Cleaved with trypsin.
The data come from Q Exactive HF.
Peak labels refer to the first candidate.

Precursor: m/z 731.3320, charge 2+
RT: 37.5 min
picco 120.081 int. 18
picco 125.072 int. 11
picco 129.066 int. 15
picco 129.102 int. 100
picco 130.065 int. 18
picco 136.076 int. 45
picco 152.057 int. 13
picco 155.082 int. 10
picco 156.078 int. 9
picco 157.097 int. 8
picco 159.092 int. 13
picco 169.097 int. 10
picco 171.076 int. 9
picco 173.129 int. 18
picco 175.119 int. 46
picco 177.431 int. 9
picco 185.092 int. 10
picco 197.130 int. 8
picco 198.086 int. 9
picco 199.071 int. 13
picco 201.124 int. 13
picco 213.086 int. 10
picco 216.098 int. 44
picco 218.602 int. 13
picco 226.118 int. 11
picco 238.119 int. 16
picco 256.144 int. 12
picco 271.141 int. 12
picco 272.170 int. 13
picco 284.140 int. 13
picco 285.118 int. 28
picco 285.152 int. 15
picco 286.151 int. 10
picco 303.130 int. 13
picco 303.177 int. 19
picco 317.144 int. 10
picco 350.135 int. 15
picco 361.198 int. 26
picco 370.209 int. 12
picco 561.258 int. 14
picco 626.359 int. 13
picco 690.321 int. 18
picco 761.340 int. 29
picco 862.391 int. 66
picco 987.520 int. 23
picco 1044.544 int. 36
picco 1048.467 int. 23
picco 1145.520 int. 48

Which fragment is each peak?
159.092	immonium W
175.119	y1
198.086	b2-H2O
199.071	b2-NH3
216.098	b2
286.151	y2-NH3
303.177	y2
317.144	b3
561.258	y4
761.340	y6
862.391	y7
1048.467	y8
1145.520	y9

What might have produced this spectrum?
TNTPWTAEEEQR
Probability correct: 99%

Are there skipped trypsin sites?
Zero missed sites.